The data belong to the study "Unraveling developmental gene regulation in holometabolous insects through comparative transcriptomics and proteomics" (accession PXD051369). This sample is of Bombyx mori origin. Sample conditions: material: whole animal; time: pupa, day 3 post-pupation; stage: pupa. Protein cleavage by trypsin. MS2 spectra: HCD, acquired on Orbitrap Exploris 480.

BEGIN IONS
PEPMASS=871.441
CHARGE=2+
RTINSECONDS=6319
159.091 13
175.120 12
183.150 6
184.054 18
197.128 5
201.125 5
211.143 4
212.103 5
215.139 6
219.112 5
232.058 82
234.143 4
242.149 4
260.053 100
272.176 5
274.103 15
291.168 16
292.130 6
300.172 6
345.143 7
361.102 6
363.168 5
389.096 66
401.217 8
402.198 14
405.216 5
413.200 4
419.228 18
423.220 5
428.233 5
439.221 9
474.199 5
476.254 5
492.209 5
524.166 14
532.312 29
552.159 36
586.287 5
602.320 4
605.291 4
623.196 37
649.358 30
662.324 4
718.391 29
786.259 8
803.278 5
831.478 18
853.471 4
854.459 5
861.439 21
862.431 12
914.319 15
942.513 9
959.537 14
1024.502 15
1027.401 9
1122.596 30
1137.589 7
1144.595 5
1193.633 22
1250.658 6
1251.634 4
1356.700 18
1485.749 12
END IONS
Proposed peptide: TGDAFLLYPDPIYEK (confident, 99%)
Modifications: none; Molecular formula: C83H120N16O25; Calculated monoisotopic mass: 1740.8611 Da; Share of listed intensity explained: 18%; Bonds covered: 8 of 14; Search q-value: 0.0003; Source protein: Sema domain-containing protein (A0A8R1WK73); Taxon: Bombyx mori; Observed mass: 1740.867 Da; Order taken from the database: T1-D3, P9-D10, P11-I12, Y13-K15
Fragment matches: y(3) = 439.221; y(5) = 649.358; y(7) = 861.439; y(8) = 1024.502; y(9) = 1137.589; y(10) = 1250.658; b(3) = 274.103; b(4) = 345.143; b(5) = 492.209; b(6) = 605.291; b(7) = 718.391; b(5)-18 = 474.199; prec-18^2 = 862.431